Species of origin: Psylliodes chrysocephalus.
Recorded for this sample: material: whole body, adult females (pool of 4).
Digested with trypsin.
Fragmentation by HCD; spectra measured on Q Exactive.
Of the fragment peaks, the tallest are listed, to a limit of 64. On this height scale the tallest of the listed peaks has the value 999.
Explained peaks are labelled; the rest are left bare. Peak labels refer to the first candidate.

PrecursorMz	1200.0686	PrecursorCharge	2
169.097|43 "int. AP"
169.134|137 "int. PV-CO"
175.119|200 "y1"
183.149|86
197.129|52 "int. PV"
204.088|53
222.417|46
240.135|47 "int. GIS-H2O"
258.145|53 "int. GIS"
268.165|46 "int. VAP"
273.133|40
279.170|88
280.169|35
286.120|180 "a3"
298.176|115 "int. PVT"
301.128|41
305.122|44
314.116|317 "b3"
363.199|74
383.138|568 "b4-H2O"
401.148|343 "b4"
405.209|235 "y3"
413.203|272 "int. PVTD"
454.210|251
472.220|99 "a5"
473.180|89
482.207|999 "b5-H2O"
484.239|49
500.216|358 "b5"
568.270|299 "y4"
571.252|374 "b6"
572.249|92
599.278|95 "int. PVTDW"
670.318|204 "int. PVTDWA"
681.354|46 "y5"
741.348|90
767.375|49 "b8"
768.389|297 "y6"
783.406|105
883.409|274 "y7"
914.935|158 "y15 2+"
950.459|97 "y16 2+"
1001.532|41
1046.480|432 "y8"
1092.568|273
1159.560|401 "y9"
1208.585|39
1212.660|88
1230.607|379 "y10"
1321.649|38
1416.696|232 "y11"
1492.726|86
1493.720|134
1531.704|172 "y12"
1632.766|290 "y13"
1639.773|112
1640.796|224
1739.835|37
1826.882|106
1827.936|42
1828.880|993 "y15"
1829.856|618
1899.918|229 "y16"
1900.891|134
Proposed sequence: C(pyrocam)GISVAPVTDWALYDSIYTER
Reliability: 70%
Other contenders: another sequence or form (30%)
Neutral mass: 2398.123 Da